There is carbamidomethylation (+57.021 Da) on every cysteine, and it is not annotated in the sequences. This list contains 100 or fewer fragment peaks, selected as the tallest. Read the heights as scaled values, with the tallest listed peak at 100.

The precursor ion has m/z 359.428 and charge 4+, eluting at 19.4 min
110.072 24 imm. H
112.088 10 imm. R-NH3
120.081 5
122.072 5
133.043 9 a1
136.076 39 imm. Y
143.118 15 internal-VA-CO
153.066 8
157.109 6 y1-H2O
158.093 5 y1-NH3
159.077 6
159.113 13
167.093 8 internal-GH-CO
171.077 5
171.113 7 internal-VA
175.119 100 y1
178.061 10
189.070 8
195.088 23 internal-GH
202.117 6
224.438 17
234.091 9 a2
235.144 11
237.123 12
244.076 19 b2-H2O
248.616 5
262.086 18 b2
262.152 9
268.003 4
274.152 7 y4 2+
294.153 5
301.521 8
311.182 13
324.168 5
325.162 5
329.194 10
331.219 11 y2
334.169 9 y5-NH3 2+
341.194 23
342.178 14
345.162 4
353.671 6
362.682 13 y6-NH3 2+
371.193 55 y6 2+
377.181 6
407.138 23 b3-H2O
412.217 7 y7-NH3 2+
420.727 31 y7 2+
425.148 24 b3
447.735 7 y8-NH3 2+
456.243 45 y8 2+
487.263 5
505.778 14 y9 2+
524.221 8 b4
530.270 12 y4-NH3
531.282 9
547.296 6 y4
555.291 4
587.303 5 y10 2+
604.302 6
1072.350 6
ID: CTYVAVGHSERR
Conf.: near certain
Chemical formula: C59H95N21O19S
Calculated mass: 1433.6834 Da
Share of listed intensity explained: 69%
Source protein: Triosephosphate isomerase (tpiA, A0ABY6I3E8)
Location: 94-105
Order taken from the database: C1-T2, G7-H8, S9-E10

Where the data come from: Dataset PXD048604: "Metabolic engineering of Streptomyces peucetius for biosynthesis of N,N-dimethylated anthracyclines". Sample source (organism): Streptomyces peucetius subsp. caesius. Digestion protease: trypsin. Instrument: Q Exactive HF; fragmentation: HCD.